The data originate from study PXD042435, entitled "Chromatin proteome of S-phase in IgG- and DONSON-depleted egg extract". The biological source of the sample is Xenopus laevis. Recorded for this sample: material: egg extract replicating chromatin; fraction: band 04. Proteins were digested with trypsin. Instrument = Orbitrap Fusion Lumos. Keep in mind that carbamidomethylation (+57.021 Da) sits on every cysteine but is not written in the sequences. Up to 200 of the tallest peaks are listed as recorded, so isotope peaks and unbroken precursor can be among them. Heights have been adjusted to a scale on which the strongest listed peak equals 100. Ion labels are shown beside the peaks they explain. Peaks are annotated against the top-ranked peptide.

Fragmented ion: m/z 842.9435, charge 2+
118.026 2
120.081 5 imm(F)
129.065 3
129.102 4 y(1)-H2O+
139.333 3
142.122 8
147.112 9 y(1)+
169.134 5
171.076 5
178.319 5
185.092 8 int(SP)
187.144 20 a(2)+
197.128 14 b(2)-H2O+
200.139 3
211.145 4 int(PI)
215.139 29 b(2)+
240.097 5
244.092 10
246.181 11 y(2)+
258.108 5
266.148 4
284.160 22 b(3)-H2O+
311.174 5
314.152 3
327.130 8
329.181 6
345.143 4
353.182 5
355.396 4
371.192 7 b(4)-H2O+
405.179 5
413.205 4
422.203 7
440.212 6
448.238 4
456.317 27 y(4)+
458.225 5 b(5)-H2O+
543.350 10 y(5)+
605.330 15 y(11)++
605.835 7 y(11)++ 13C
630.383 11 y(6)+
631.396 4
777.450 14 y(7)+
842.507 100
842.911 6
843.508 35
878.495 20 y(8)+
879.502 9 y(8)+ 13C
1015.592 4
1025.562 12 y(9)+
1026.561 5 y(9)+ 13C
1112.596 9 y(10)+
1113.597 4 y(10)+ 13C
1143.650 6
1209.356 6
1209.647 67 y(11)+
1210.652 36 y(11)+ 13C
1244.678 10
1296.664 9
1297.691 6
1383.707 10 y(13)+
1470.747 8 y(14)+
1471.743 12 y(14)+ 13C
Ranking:
#1 LTSSSPSFTFSSPIVK [99%]
Modified residues: none; Molecular formula: C77H121N17O25; Mass error: +0.3 ppm; Intensity explained: 57%; Bonds covered: 12 of 15; Order taken from the database: L1-T2, P13-I14